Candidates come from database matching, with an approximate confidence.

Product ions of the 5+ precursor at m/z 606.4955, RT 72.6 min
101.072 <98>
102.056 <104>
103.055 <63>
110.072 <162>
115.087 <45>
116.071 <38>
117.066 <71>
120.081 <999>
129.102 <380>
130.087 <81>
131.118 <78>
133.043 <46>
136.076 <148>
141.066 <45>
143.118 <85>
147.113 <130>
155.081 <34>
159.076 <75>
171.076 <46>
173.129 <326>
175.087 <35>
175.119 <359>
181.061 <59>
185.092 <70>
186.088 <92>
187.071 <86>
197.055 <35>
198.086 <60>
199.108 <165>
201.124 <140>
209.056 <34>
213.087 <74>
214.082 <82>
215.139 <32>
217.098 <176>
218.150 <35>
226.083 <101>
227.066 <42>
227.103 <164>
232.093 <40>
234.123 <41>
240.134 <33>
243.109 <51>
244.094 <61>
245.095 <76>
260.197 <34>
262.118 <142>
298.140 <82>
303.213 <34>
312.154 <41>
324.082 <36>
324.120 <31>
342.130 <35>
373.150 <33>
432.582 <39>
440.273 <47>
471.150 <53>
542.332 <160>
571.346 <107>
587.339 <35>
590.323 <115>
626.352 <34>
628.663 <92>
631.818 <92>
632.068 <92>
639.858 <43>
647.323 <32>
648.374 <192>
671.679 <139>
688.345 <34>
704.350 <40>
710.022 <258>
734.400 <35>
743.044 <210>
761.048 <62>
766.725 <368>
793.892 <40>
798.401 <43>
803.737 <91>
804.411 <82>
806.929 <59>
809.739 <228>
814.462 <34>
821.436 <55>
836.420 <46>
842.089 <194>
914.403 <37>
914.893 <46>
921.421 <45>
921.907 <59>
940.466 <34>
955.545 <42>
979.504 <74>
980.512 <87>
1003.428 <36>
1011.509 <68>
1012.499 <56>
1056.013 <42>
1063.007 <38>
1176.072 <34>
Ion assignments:
imm. Q: 101.072
imm. E: 102.056
imm. H: 110.072
imm. F: 120.081
y1: 175.119
DP-CO internal: 185.092
PE-CO internal: 199.108
DP internal: 213.087
PE internal: 227.103
a2: 234.123
NQ internal: 243.109
QD internal: 244.094
b2-NH3: 245.095
b2: 262.118
PEA internal: 298.140
y2: 303.213
DPE-H2O internal: 324.120
DPE internal: 342.130
b3-NH3: 373.150
y10^3: 432.582
y3: 440.273
y8^2: 542.332
y4: 587.339
y14^3: 590.323
y15^3: 628.663
y10-NH3^2: 639.858
y10^2: 648.374
y16^3: 671.679
y17^3: 710.022
y18^3: 743.044
y19^3: 766.725
y13^2: 806.929
y20^3: 809.739
y6: 814.462
y21^3: 842.089
y17-NH3^2: 1056.013
Peptide: FNQDPEAVDEDRSTEPDRLQVFHKR
Posterior probability: 0.99
Chemical formula: C129H198N40O45
Theoretical neutral mass: 3027.4435 Da
Mass error: -0.8 ppm
Cleavages seen: 17 of 24
Protein's organism: Homo sapiens
Residues the ladder does not order: F1-N2, Q3-D4, S13-E15, P16-D17, R18-L19, Q20-V21

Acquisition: Origin (species): Homo sapiens. Conditions of this sample: material: peripheral blood mononuclear cells; treatment: inflammatory stimulation; extract: cytoplasmic protein fraction; method: Q Exactive, shotgun LC-MS/MS. Proteins were proteolysed with trypsin. Fragmentation: HCD.